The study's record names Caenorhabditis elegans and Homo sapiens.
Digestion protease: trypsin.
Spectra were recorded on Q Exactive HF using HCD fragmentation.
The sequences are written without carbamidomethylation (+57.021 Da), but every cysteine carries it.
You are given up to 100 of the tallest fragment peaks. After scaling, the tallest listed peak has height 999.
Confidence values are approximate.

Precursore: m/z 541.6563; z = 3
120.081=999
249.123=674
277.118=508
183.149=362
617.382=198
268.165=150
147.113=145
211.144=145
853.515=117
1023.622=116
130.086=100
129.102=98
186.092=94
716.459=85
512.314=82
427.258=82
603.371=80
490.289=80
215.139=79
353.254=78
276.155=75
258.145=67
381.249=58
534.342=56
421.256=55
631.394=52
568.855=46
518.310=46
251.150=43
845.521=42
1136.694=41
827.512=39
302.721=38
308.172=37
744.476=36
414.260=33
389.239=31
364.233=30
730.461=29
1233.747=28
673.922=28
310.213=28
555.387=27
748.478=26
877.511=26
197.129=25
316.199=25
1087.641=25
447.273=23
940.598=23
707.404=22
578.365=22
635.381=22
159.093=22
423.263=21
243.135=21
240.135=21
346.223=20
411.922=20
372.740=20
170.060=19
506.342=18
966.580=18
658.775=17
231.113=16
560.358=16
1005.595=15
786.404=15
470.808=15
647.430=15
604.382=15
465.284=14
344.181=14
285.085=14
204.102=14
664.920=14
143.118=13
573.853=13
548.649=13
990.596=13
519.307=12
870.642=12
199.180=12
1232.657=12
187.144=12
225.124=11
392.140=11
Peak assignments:
- immonium F, 120.081
- a2, 249.123
- b2, 277.118
- LP-CO internal, 183.149
- y11^2+, 617.382
- PIG internal, 268.165
- y1, 147.113
- LP internal, 211.144
- y7, 853.515
- y9, 1023.622
- y1-NH3, 130.086
- y1-H2O, 129.102
- y6, 716.459
- y9^2+, 512.314
- y7^2+, 427.258
- y5, 603.371
- y4, 490.289
- LT internal, 215.139
- y2, 276.155
- y2-H2O, 258.145
- LPIG internal, 381.249
- IGIH internal, 421.256
- PIGIHL internal, 631.394
- y10^2+, 568.855
- PIGIH internal, 518.310
- IH internal, 251.150
- y10, 1136.694
- GIH internal, 308.172
- y3, 389.239
- IHL internal, 364.233
- y11, 1233.747
- y12^2+, 673.922
- LT-H2O internal, 197.129
- EL internal, 243.135
- y11^3+, 411.922
- HLLT internal, 465.284
- TLE internal, 344.181
- y12-H2O^2+, 664.920
- LT-CO internal, 187.144
- EL-H2O internal, 225.124
Likeliest peptide: FELPIGIHLLTLEK
Match confidence: 99%
PTMs: none
Molecular formula: C78H127N17O20
Theoretical neutral mass: 1621.9443 Da
Precursor mass error: +1.7 ppm
Cleavages seen: 11 of 13
Precursor neutral mass: 1621.947 Da
Stretches of unproven order: F1-E2, G6-I7